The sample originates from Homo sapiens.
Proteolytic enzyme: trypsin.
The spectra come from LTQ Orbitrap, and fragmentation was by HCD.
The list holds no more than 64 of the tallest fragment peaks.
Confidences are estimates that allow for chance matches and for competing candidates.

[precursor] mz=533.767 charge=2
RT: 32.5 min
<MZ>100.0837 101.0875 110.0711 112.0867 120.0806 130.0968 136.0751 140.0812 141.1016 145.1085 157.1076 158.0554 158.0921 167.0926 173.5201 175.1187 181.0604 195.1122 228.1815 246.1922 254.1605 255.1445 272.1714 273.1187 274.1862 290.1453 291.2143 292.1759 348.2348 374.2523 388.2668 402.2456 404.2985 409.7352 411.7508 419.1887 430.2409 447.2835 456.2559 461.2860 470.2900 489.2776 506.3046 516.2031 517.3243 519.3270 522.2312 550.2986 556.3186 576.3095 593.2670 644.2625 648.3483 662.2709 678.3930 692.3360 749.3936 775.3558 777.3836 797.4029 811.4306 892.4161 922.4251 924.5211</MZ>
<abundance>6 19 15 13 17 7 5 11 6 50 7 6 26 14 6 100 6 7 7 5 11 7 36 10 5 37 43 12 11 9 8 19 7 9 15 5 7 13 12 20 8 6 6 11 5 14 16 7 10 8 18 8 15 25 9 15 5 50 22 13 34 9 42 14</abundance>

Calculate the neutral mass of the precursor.
1065.519 Da, the result of (m/z minus 1.00728) times 2.

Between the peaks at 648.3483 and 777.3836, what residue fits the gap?
A difference of 129.0353 is observed; it matches glutamate (E), residue mass 129.0426.

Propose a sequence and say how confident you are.
[+144.1021]-FLENEDR
ID confidence: almost certain, 99%

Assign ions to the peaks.
175.1187	y1
290.1453	y2
419.1887	y3
662.2709	y5
775.3558	y6
292.1759	b1
648.3483	b4
777.3836	b5
892.4161	b6
157.1076	y1-H2O
158.0921	y1-NH3
273.1187	y2-NH3
516.2031	y4-NH3
644.2625	y5-H2O
506.3046	a3
749.3936	a5
112.0867	imm R-NH3
120.0806	imm F
145.1085	cleaved tag

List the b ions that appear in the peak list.
b1, b4, b5 and b6.

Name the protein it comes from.
Alpha-1-antitrypsin (SERPINA1, P01009), residues 299 to 305.

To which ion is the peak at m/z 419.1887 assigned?
The signal at m/z 419.1887 corresponds to y3, namely the last 3 residues (EDR), charge 1+.